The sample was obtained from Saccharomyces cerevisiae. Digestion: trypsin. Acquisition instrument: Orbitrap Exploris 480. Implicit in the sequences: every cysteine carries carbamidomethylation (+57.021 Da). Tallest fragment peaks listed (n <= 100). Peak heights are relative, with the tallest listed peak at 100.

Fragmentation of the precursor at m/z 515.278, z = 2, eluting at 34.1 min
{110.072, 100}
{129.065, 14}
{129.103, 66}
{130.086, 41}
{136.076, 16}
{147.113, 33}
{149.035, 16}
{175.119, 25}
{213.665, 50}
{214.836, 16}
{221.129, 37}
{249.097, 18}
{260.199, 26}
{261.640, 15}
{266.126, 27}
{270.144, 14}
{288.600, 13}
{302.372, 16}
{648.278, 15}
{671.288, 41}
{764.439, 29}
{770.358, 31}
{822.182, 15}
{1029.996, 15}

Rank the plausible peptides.
HQAYGNVIK
Assignment confidence: 0.98
Other candidates: none found

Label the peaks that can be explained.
[(110.072, "imm H"), (129.103, "y1-H2O"), (130.086, "y1-NH3"), (136.076, "imm Y"), (147.113, "y1"), (249.097, "b2-NH3"), (260.199, "y2"), (266.126, "b2"), (671.288, "b6"), (764.439, "y7"), (770.358, "b7")]

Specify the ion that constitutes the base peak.
mz=110.072; ion=imm H; description=the immonium ion of histidine